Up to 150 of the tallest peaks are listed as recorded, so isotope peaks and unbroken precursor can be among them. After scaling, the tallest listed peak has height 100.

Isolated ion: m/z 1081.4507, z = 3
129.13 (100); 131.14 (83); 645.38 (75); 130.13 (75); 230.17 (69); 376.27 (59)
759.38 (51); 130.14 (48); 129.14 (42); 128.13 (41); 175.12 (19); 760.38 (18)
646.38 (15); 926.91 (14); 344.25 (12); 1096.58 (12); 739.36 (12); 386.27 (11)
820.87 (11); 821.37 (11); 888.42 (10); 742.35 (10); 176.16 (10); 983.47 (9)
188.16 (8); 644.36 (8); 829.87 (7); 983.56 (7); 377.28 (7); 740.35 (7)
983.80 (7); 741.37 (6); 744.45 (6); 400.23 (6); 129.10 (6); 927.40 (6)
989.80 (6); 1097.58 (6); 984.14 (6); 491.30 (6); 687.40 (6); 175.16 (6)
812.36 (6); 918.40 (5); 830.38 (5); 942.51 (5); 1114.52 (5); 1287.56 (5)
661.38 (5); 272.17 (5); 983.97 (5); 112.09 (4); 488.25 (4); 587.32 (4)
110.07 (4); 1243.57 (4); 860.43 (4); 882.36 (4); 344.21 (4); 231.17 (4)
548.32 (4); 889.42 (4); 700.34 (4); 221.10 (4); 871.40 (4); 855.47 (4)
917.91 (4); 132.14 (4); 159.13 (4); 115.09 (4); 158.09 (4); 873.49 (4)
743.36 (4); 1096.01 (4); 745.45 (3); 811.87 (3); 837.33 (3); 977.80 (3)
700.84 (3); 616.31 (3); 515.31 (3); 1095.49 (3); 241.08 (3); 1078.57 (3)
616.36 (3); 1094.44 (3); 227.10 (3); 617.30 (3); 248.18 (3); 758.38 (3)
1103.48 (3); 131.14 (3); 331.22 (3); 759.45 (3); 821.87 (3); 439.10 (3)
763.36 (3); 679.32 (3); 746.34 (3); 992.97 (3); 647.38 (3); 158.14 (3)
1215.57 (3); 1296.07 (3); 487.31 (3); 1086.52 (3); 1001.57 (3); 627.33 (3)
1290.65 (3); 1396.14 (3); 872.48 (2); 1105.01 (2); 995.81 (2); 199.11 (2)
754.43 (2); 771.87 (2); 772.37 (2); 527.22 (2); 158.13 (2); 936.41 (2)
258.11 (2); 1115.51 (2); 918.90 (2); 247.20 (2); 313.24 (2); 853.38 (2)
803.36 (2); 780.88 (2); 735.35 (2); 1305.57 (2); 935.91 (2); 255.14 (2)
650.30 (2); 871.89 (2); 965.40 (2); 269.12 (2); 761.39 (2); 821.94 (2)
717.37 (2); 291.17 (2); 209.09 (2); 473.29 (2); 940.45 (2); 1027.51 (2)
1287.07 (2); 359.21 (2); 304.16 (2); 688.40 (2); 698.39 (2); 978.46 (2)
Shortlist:
1) [+229.1629]-REEDEPEERS[+79.9663]GDET[+79.9663]PGS[+79.9663]EVPGDK[+229.1629] (confidence 0.95)
Molecular formula: C117[13C]8H201N32[15N]2O60P3
Bond coverage: 14 of 22
Protein: Heterogeneous nuclear ribonucleoprotein U-like protein 2 (HNRNPUL2, Q1KMD3)
Protein positions: 152-174
Species: Homo sapiens
Measured neutral mass: 3241.330 Da
Labelled peaks: 129.13 reporter, 131.14 reporter, 645.38 y4, 130.13 reporter, 230.17 whole tag, 376.27 y1, 759.38 b4, 130.14 reporter, 129.14 reporter, 128.13 reporter, 760.38 b4 M+1, 646.38 y4 M+1, 1096.58 y9-H3PO4, 386.27 b1, 820.87 b12-H3PO4++, 821.37 b12-H3PO4++ M+1, 888.42 b5, 742.35 b4-NH3, 644.36 b3, 377.28 y1 M+1, 741.37 b4-H2O, 744.45 y5, 1097.58 y9-H3PO4 M+1, 491.30 y2, 942.51 y7-H3PO4, 1114.52 b7, 112.09 Imm-R-NH3, 1243.57 b8, 860.43 a5, 231.17 whole tag M+1, 548.32 y3, 889.42 b5 M+1, 700.34 b9++, 871.40 b5-NH3, 855.47 y6-H2O, 132.14 reporter M+1, 873.49 y6, 743.36 b4-NH3 M+1, 745.45 y5 M+1, 700.84 b9++ M+1, 515.31 b2, 616.36 a3, 227.10 EP internal, 131.14 reporter, 821.87 b12-H3PO4++ M+2, 763.36 b11-H3PO4++, 647.38 y4 M+2, 1215.57 a8, 1086.52 a7, 627.33 b3-NH3, 199.11 EP-CO internal, 1115.51 b7 M+1, 761.39 b4 M+2, 209.09 EP-H2O internal, 473.29 y2-H2O

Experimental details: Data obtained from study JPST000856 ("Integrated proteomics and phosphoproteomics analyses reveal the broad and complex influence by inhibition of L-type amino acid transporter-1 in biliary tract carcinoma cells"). organism=Homo sapiens. The sample: strain: KKU-100; material: biliary tract cancer cells; extract: IMAC phosphopeptide enrichment. Enzymatic digestion was performed using trypsin. The experiment used Q Exactive as its mass spectrometer.